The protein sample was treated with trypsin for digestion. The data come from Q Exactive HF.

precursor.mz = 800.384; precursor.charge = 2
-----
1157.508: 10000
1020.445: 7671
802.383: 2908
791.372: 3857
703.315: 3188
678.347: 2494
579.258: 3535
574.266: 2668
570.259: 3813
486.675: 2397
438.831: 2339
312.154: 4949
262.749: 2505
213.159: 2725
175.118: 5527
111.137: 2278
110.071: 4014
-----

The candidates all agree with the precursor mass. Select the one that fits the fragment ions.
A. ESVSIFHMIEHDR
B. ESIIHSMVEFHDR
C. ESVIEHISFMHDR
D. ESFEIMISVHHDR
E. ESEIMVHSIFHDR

Candidate B: ESIIHSMVEFHDR.

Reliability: 0.99
Annotation:
m/z 1157.51: y9
m/z 1020.45: y8
m/z 175.12: y1
m/z 312.15: b3-H2O
m/z 110.07: Imm-H
m/z 791.37: precursor-H2O^2
m/z 570.26: y9-H2O^2
m/z 579.26: y9^2
m/z 703.32: y5
m/z 802.38: y6
m/z 574.27: y4